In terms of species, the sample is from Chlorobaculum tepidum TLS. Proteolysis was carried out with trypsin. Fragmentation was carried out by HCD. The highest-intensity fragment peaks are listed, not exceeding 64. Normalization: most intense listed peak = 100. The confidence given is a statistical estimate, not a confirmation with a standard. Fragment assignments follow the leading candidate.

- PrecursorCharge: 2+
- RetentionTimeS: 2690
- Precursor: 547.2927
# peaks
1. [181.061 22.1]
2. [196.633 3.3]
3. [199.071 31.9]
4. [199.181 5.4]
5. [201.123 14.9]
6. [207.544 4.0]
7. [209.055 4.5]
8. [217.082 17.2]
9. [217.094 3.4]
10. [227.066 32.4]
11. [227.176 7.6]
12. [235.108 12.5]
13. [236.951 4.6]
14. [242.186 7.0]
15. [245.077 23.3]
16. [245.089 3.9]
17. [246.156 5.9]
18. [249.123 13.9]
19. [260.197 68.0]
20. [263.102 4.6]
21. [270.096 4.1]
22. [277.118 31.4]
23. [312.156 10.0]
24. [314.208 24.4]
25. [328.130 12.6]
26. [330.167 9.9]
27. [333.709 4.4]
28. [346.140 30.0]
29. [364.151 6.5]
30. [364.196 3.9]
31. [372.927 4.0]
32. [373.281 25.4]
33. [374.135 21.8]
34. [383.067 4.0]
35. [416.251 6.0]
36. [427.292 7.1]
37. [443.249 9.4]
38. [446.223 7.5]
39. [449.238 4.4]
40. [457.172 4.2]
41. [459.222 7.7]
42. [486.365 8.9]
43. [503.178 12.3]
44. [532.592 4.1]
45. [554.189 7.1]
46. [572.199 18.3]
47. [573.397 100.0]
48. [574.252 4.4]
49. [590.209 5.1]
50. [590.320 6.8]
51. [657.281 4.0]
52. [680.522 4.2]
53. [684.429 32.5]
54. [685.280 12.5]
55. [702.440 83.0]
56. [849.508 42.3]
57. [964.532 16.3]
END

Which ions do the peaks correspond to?
y_2: 260.197
y_3: 373.281
y_4: 486.365
y_5: 573.397
y_6: 702.440
y_7: 849.508
y_8: 964.532
b_2: 245.077
y_2-H2O: 242.186
y_6-H2O: 684.429
y_7-H2O²⁺: 416.251
b_2-H2O: 227.066
b_3-H2O: 374.135
b_4-H2O: 503.178
b_5-H2O: 590.209
a_2: 217.082
a_3: 364.151
int. LI-CO: 199.181
int. SL: 201.123
int. LI: 227.176
int. DF-CO: 235.108
int. FE-CO: 249.123
int. DF: 263.102
int. FE: 277.118
int. ESL-H2O: 312.156
int. SLI: 314.208
int. ESL: 330.167
int. SLIL: 427.292
int. ESLI: 443.249

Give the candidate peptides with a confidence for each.
EDFESLILK
P(correct): 0.99

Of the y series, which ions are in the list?
y2, y3, y4, y5, y6, y7 and y8.

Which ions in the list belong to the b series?
b2.